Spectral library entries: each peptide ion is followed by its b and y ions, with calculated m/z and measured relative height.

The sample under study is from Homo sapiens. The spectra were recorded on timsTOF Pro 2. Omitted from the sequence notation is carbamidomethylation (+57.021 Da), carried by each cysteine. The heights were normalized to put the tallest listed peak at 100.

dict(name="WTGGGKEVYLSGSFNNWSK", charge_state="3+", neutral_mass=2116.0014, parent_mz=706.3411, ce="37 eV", ions=[(234.145, 38, "y2"), (513.736, 55, "y9^2+"), (587.294, 58, "b6"), (618.306, 78, "b12^2+"), (648.310, 35, "y5"), (661.822, 100, "b13^2+"), (795.378, 55, "y6"), (815.405, 48, "b8"), (882.410, 32, "y7"), (939.432, 42, "y8"), (978.468, 38, "b9"), (1026.464, 44, "y9"), (1139.548, 34, "y10"), (1178.584, 34, "b11"), (1302.611, 38, "y11"), (1401.680, 40, "y12")])

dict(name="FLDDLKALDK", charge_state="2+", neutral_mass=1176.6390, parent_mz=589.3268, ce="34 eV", ions=[(446.261, 89, "y4"), (687.440, 100, "y6"), (802.467, 67, "y7"), (916.514, 12, "b8"), (917.494, 96, "y8"), (1030.578, 33, "y9"), (1031.541, 27, "b9")])

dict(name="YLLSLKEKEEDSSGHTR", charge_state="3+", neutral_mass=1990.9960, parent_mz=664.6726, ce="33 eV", ions=[(277.155, 63, "b2"), (444.694, 59, "y8^2+"), (470.247, 50, "y4"), (477.271, 21, "b4"), (557.279, 77, "y5"), (644.311, 74, "y6"), (674.853, 68, "b11^2+"), (701.831, 59, "y12^2+"), (718.369, 60, "b12^2+"), (759.338, 14, "y7"), (801.890, 47, "y14^2+"), (858.432, 70, "y15^2+"), (858.926, 53, "b15^2+"), (888.381, 100, "y8"), (1017.423, 49, "y9"), (1145.518, 7, "y10")])

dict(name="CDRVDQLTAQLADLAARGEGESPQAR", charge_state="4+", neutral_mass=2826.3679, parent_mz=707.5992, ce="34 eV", ions=[(387.664, 54, "b6^2+"), (471.267, 41, "y4"), (494.729, 100, "b8^2+"), (558.299, 44, "y5"), (579.286, 44, "y11^2+"), (594.277, 38, "b10^2+"), (614.805, 44, "y12^2+"), (646.261, 25, "b5"), (650.819, 30, "b11^2+"), (671.347, 34, "y13^2+"), (728.861, 32, "y14^2+"), (764.379, 38, "y15^2+"), (774.320, 24, "b6"), (820.921, 68, "y16^2+"), (884.950, 31, "y17^2+"), (887.404, 32, "b7"), (930.428, 4, "y9"), (970.993, 27, "y19^2+"), (988.452, 28, "b8"), (1042.513, 28, "b19^2+"), (1059.489, 39, "b9"), (1187.547, 4, "b10")])

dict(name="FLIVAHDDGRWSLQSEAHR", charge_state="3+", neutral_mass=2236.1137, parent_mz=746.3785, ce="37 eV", ions=[(261.160, 27, "b2"), (374.244, 16, "b3"), (383.215, 47, "y3"), (464.236, 53, "y8^2+"), (473.312, 33, "b4"), (512.258, 18, "y4"), (544.349, 48, "b5"), (562.796, 21, "b10^2+"), (599.290, 55, "y5"), (635.326, 61, "y10^2+"), (655.836, 44, "b11^2+"), (663.837, 54, "y11^2+"), (681.408, 21, "b6"), (699.352, 27, "b12^2+"), (721.350, 32, "y12^2+"), (727.348, 48, "y6"), (755.894, 18, "b13^2+"), (778.864, 23, "y13^2+"), (796.435, 46, "b7"), (819.923, 13, "b14^2+"), (840.432, 18, "y7"), (847.393, 45, "y14^2+"), (863.439, 18, "b15^2+"), (882.912, 100, "y15^2+"), (911.462, 32, "b8"), (927.464, 19, "y8"), (927.960, 21, "b16^2+"), (932.446, 72, "y16^2+"), (988.988, 73, "y17^2+"), (1032.008, 28, "b18^2+"), (1045.530, 25, "y18^2+"), (1124.585, 31, "b10"), (1510.780, 21, "b13")])

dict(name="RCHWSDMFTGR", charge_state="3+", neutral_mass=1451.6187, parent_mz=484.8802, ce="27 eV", ions=[(317.139, 25, "b2"), (320.642, 22, "b4^2+"), (333.188, 21, "y3"), (421.672, 100, "b6^2+"), (454.198, 58, "b3"), (480.257, 35, "y4"), (568.751, 48, "y9^2+"), (611.297, 45, "y5"), (640.277, 29, "b4"), (726.324, 41, "y6"), (727.309, 28, "b5"), (813.356, 43, "y7"), (842.336, 22, "b6"), (973.377, 10, "b7"), (999.435, 14, "y8"), (1136.494, 16, "y9")])

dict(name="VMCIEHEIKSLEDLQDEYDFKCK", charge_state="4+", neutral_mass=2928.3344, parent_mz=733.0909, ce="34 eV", ions=[(231.116, 39, "b2"), (291.657, 75, "y4^2+"), (307.143, 53, "y2"), (391.147, 84, "b3"), (430.702, 80, "y6^2+"), (435.238, 38, "y3"), (504.231, 50, "b4"), (506.733, 81, "b8^2+"), (552.737, 100, "y8^2+"), (582.307, 29, "y4"), (614.297, 33, "b10^2+"), (633.273, 52, "b5"), (670.839, 67, "b11^2+"), (673.308, 43, "y10^2+"), (697.334, 29, "y5"), (730.822, 90, "y11^2+"), (735.360, 54, "b12^2+"), (770.332, 38, "b6"), (792.873, 71, "b13^2+"), (795.343, 65, "y12^2+"), (849.415, 52, "b14^2+"), (860.397, 45, "y6"), (895.401, 74, "y14^2+"), (899.375, 47, "b7"), (959.449, 58, "y15^2+"), (989.440, 57, "y7"), (1012.459, 16, "b8"), (1015.991, 62, "y16^2+"), (1035.479, 49, "b17^2+"), (1080.512, 43, "y17^2+"), (1104.467, 75, "y8"), (1232.525, 50, "y9"), (1270.105, 49, "y20^2+"), (1345.609, 31, "y10")])

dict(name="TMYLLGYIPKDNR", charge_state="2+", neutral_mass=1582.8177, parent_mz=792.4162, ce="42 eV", ions=[(233.095, 40, "b2"), (289.162, 72, "y2"), (396.159, 99, "b3"), (509.243, 90, "b4"), (622.327, 51, "b5"), (629.337, 54, "y5"), (679.348, 44, "b6"), (742.421, 42, "y6"), (842.412, 100, "b7"), (905.484, 44, "y7"), (955.496, 81, "b8"), (962.505, 39, "y8"), (1075.589, 38, "y9"), (1188.674, 51, "y10"), (1295.670, 17, "b11"), (1351.737, 24, "y11")])

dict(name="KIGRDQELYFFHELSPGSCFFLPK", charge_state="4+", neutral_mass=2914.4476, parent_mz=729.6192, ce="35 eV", ions=[(242.186, 5, "b2"), (244.166, 39, "y2"), (357.250, 37, "y3"), (406.212, 47, "y6^2+"), (414.222, 100, "b7^2+"), (478.239, 47, "y8^2+"), (504.318, 42, "y4"), (526.765, 57, "y9^2+"), (570.281, 50, "y10^2+"), (570.336, 43, "b5"), (625.830, 45, "b10^2+"), (651.386, 20, "y5"), (691.345, 41, "y12^2+"), (699.364, 30, "b11^2+"), (759.874, 14, "y13^2+"), (767.894, 60, "b12^2+"), (811.417, 26, "y6"), (827.437, 20, "b7"), (832.415, 36, "b13^2+"), (888.957, 36, "b14^2+"), (898.449, 13, "y7"), (932.473, 32, "b15^2+"), (940.521, 31, "b8"), (955.471, 39, "y8"), (988.474, 46, "y16^2+"), (1009.510, 41, "b17^2+"), (1045.016, 37, "y17^2+"), (1052.523, 7, "y9"), (1053.026, 28, "b18^2+"), (1103.584, 43, "b9"), (1133.042, 34, "b19^2+"), (1139.555, 48, "y10"), (1250.653, 36, "b10"), (1252.639, 18, "y11"), (1280.110, 28, "b21^2+")])

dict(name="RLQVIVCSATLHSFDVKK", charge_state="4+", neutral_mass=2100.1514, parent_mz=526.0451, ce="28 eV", ions=[(270.192, 17, "b2"), (275.208, 40, "y2"), (374.276, 21, "y3"), (398.251, 29, "b3"), (430.735, 46, "y7^2+"), (497.319, 24, "b4"), (537.801, 50, "y9^2+"), (610.404, 94, "b5"), (616.835, 46, "y11^2+"), (696.851, 100, "y12^2+"), (709.472, 11, "b6"), (723.404, 33, "y6"), (746.385, 58, "y13^2+"), (802.927, 33, "y14^2+"), (860.462, 31, "y7"), (869.503, 35, "b7"), (973.547, 27, "y8"), (1074.594, 18, "y9"), (1145.631, 28, "y10"), (1232.663, 22, "y11")])

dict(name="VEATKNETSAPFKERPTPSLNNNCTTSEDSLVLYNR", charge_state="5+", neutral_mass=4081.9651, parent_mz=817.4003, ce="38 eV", ions=[(401.203, 8, "b4"), (452.225, 81, "y3"), (565.309, 65, "y4"), (598.301, 62, "y10^2+"), (664.378, 100, "y5"), (893.460, 55, "b16^2+"), (960.463, 76, "b9"), (979.521, 44, "y8"), (1031.500, 44, "b10"), (1108.563, 41, "y9"), (1195.595, 30, "y10"), (1263.633, 52, "b23^2+")])